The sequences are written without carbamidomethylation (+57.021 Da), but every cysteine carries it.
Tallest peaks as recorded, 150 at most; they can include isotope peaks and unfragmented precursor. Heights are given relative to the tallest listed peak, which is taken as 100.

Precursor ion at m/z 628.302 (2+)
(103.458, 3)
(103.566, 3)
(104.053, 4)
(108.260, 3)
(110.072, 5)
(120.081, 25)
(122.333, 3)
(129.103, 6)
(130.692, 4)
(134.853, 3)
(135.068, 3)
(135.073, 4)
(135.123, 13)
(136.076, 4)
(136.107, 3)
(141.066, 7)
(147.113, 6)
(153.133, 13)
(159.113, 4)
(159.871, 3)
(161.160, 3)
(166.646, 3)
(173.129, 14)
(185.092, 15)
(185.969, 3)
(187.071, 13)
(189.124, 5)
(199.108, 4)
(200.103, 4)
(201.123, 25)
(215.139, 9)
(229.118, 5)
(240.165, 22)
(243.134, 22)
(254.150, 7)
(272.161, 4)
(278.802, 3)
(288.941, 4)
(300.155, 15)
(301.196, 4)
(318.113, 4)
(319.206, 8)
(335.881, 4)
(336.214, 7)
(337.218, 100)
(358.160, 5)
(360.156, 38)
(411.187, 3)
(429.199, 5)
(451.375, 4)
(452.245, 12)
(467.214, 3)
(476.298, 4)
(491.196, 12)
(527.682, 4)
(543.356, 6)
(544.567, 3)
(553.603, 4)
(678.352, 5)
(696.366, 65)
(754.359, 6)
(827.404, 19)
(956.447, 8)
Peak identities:
mz,ion
337.218,y3+
696.366,y6+
360.156,int PFD
120.081,imm(F)
201.123,int DI-CO
243.134,int IE
240.165,y2+
827.404,y7+
300.155,b3+
185.092,int PS
153.133,y1+
135.123,y1-H2O+
187.071,b2+
452.245,y4+
491.196,int MPFD
215.139,int IE-CO
319.206,y3-H2O+
956.447,y8+
229.118,int DI
678.352,y6-H2O+
429.199,b4+
358.160,int DIE
272.161,a3+
104.053,imm(M)
411.187,b4-H2O+
136.107,y1-NH3+
Plausible peptides:
- ADIEMPFDPSK(+6) [high, 99%]
Theoretical neutral mass: 1254.5898 Da
Protein: Filamin-B (Flnb, Q80X90)
Location: 1125-1135
Measured neutral mass: 1254.589 Da

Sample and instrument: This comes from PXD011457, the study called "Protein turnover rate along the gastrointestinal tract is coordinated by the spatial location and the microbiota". The material is from Mus musculus. Recorded for this sample: treatment: germ-free. The digest was prepared with trypsin. Fragment ions were generated by HCD.